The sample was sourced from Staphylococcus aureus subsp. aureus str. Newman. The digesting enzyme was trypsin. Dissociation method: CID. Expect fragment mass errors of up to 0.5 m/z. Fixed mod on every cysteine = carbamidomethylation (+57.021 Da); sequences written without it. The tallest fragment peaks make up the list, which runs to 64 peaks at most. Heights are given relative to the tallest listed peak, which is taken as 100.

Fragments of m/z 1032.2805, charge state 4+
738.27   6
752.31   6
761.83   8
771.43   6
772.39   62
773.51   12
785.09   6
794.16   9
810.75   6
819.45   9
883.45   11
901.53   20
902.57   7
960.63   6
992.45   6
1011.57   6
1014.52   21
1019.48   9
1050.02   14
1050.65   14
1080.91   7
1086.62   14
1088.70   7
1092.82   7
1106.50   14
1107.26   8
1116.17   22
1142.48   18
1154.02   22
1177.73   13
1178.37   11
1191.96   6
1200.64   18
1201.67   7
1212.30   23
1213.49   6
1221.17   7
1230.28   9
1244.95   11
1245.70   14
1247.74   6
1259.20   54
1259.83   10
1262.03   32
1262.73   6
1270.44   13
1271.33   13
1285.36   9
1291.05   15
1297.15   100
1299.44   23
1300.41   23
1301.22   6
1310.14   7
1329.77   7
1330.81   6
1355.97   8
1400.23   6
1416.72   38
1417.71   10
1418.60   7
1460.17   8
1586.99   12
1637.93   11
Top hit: THLSDLDIANQSTLQPIK[Label:13C(6)15N(2)]DIAASVGISEDALEPYGHYK[Label:13C(6)15N(2)]
Conf.: confident, 99%
Mods: a heavy SILAC label on K18 and a heavy SILAC label on K38
Elemental formula: C169[13C]12H285N43[15N]4O62
Precursor mass error: +1.3 ppm
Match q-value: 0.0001
Species: Staphylococcus aureus
Neutral mass: 4125.093 Da
Order not shown by the fragments: T1-H2, D5-L6, D7-Q11, S12-Q15, P16-D19, D29-A30, P33-K38
Annotated peaks: 761.83: b21 3+ | 772.39: y6 | 773.51: y6 isotope | 794.16: y14 2+ | 819.45: b15 2+ | 883.45: y7-H2O | 901.53: y7 | 902.57: y7 isotope | 1014.52: y8 | 1050.02: b19 2+ | 1106.50: b20 2+ | 1142.48: b21 2+ | 1154.02: y32 3+ | 1177.73: b22 2+ | 1200.64: y10 | 1201.67: y10 isotope | 1212.30: b23-H2O 2+ | 1221.17: b23 2+ | 1230.28: y34 3+ | 1259.20: y35 3+ | 1297.15: y36 3+ | 1299.44: b25 2+ | 1300.41: y24-H2O 2+ | 1329.77: y11 | 1330.81: y11 isotope | 1355.97: b26 2+ | 1416.72: y12 | 1417.71: y12 isotope | 1460.17: y27 2+ | 1637.93: b15